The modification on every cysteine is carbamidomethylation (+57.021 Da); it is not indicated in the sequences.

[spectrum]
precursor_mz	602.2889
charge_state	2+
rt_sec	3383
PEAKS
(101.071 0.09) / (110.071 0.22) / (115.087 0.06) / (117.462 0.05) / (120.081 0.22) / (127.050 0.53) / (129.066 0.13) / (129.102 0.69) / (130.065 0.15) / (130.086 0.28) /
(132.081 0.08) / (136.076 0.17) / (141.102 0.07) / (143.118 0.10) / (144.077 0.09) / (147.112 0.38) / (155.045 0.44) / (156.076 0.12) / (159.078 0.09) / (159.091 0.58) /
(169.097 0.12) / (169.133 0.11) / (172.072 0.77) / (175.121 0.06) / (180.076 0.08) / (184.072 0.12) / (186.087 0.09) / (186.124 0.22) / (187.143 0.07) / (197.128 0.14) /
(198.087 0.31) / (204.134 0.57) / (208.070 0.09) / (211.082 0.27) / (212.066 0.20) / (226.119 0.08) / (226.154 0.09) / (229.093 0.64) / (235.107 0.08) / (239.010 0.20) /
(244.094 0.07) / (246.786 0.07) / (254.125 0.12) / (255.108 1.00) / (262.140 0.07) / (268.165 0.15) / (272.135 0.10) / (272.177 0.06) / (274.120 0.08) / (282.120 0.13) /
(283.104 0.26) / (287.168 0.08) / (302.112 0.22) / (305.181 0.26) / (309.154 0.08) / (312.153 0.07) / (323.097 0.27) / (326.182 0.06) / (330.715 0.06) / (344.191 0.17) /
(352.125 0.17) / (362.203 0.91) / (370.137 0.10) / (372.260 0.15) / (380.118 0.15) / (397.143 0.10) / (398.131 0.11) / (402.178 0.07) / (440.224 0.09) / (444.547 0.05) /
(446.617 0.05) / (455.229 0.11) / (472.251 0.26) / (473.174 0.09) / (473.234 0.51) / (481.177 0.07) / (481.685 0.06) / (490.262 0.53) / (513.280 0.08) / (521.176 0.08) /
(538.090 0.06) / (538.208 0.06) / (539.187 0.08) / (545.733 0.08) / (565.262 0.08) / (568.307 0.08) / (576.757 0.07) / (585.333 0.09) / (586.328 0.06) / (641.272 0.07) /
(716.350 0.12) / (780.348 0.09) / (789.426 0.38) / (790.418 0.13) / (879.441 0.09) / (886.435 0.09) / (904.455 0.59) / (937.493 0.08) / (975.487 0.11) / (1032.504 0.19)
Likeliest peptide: GNGADWLQGTGK
How sure: 99%
Monoisotopic mass: 1202.5680 Da
Bonds covered: 9 of 11
Order not shown by the fragments: G1-N2, W6-L7
Ion assignments: y(4) 362.203 | b(2) 172.072 | y(1)-H2O 129.102 | b(3) 229.093 | y(8) 904.455 | immonium W 159.091 | y(2) 204.134 | y(5) 490.262 | y(5)-NH3 473.234 | b(2)-NH3 155.045 | y(7) 789.426 | y(1) 147.112 | y(1)-NH3 130.086 | b(3)-H2O 211.082 | b(4)-NH3 283.104 | y(5)-H2O 472.251 | y(3) 305.181 | internal-DW 302.112 | y(2)-H2O 186.124 | b(3)-NH3 212.066 | y(10) 1032.504 | y(4)-H2O 344.191 | internal-GA 129.066 | b(4)-H2O 282.120 | y(9) 975.487 | b(5)-NH3 398.131 | b(5)-H2O 397.143 | a(2) 144.077 | internal-GT 159.078 | immonium Q 101.071 | y(8)-H2O 886.435 | internal-QG 186.087 | y(6)-H2O 585.333 | internal-DW-CO 274.120 | y(3)-H2O 287.168 | y(11)-NH3(2+) 565.262 | internal-GAD 244.094

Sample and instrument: Digestion enzyme: trypsin. For these measurements the instrument was Q Exactive and fragmentation was done by HCD.